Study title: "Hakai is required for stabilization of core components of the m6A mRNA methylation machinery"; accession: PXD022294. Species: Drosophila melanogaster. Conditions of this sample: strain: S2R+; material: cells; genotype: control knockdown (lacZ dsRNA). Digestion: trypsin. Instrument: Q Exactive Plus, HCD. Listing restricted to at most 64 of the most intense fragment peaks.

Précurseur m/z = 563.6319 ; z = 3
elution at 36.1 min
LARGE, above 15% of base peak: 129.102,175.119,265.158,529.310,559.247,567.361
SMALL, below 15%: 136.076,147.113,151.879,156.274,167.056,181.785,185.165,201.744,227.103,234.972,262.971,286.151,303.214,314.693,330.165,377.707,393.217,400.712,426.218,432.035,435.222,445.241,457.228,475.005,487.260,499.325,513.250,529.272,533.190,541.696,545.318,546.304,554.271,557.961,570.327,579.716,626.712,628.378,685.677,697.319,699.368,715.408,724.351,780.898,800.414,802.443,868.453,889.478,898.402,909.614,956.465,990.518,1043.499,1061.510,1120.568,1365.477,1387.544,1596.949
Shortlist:
#1 KLEAQETSSSVPEKR: 99%
Chemical formula: C70H121N21O27; Bond coverage: 11 of 14; Neutral mass: 1687.874 Da; Residues the ladder does not order: E3-Q5, P12-E13
Ions assigned: y1 (175.119); y2 (303.214); y4 (529.310); y4 2+ (265.158); y5 (628.378); y5 2+ (314.693); y6 (715.408); y7 (802.443); y8 (889.478); y8 2+ (445.241); y9 (990.518); y13 2+ (724.351); y14 2+ (780.898); b5 (570.327); b6 (699.368); b7 (800.414); b7 2+ (400.712); b10 (1061.510); b8-H2O 2+ (435.222); b9-H2O (956.465); b10-H2O (1043.499); precursor-NH3 3+ (557.961)